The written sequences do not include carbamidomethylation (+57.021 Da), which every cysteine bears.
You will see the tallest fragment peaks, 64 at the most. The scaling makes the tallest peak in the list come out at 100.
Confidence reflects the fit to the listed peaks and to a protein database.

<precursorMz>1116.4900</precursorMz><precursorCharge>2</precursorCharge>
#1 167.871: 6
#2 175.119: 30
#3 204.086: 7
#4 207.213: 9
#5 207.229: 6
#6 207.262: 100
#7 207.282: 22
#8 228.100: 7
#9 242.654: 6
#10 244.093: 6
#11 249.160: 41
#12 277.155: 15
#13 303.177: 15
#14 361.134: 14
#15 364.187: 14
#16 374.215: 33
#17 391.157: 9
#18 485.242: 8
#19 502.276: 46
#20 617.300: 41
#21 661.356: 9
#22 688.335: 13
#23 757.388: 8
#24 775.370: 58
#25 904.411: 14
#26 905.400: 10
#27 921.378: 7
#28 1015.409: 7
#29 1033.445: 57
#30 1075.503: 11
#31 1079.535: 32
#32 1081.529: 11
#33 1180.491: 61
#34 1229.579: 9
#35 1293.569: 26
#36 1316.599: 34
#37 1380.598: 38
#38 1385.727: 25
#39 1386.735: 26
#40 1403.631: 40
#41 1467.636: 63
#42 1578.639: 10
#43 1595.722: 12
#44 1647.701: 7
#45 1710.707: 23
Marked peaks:
175.119: y1
244.093: internal-DQ
249.160: a2
277.155: b2
303.177: y2
361.134: internal-SSAD
364.187: b3
374.215: y3
485.242: y4-NH3
502.276: y4
617.300: y5
688.335: y6
775.370: y7
904.411: y8
1033.445: y9
1180.491: y10
1229.579: y11-CH4SO
1293.569: y11
1316.599: y12-CH4SO
1380.598: y12
1403.631: y13-CH4SO
1467.636: y13
1710.707: y15
Suggested sequence: LYSSADQSSLM(+15.99)EESADQAQR
Reliability: high, 99%
Modified residues: oxidation on M11
Theoretical neutral mass: 2230.9648 Da
Cleavages seen: 16 of 19
Source protein: Dynamin-2 (DNM2, P50570)
Residues: 699-718
Order taken from the database: L1-Y2, S4-A5, D6-Q7

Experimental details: Organism(s): Homo sapiens. Recorded for this sample: strain: OVISE; material: cultured cells; genotype: ARID1A mutant with tet-inducible wild-type ARID1A; treatment: doxycycline (ARID1A induction); dose: 1 µg/ml; time: 96 h; medium: RPMI 1640 with 10% fetal calf serum. MS2 fragmentation method: HCD.